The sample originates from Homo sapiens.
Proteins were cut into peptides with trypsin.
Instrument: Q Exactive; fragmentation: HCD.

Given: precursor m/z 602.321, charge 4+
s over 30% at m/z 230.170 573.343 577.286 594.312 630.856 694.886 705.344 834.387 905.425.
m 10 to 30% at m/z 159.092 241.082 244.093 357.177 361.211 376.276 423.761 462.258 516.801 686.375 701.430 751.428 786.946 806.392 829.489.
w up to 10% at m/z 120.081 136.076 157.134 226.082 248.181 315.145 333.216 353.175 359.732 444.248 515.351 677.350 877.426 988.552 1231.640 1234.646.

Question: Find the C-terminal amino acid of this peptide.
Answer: Lysine, K.

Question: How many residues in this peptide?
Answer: 15 residues in total.

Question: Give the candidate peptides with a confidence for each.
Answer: (+229.16)-MTDQEAIQDLWQWRK(+229.16), probability 0.99

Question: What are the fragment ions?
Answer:
y1: 376.28
y3^2: 359.73
y4^2: 423.76
y5^2: 516.80
y6^2: 573.34
y7^2: 630.86
y8^2: 694.89
y9^2: 751.43
y10^2: 786.95
b1: 361.21
b2: 462.26
b3: 577.29
b4: 705.34
b5: 834.39
b6: 905.43
y2-NH3: 515.35
y3-NH3: 701.43
y4-NH3: 829.49
y8-NH3^2: 686.38
b2-H2O: 444.25
a1: 333.22
a4: 677.35
a5: 806.39
a6: 877.43
internal DQ: 244.09
internal WQ: 315.15
internal IQD: 357.18
imm(W): 159.09
cleaved tag: 230.17

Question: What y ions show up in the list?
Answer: y1, y3, y4, y5, y6, y7, y8, y9 and y10.